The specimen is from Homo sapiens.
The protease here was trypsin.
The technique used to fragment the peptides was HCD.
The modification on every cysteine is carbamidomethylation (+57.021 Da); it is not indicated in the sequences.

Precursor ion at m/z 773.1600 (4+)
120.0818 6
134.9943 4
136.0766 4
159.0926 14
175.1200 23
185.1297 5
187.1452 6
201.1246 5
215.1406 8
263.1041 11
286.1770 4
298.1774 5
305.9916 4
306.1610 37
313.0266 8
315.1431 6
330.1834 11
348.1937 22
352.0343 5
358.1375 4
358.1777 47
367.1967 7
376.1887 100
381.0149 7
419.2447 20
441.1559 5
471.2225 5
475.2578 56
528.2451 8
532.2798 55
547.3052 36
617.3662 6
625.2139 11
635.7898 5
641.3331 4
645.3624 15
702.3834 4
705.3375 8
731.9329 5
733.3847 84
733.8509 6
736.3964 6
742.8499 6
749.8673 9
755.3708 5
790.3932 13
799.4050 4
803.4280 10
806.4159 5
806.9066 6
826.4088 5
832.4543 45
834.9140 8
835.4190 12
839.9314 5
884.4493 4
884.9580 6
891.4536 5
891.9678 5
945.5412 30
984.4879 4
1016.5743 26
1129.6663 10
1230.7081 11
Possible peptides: {"(+43.01)-FSLVGIAGQDLNEGNSTLTLALVWQLMR": "90%"}
Formula: C137H221N37O42S
Calculated mass: 3088.6016 Da
Mass error: +3.0 ppm
Intensity explained: 38%
Backbone bonds with an ion: 10 of 27
From protein: Plastin-1 (PLS1, Q14651)
Position in protein: 474-501
Taxon: Homo sapiens
Precursor neutral mass: 3088.611 Da
Residues whose order the peaks leave open: F1-L18
Fragment assignments: y(1) (175.1200), y(2) (306.1610), y(3) (419.2447), y(4) (547.3052), y(5) (733.3847), y(5)(2+) (367.1967), y(6) (832.4543), y(7) (945.5412), y(8) (1016.5743), y(9) (1129.6663), y(10) (1230.7081), int(TLA) (286.1770), int(QDLN) (471.2225), F immonium (120.0818), W immonium (159.0926)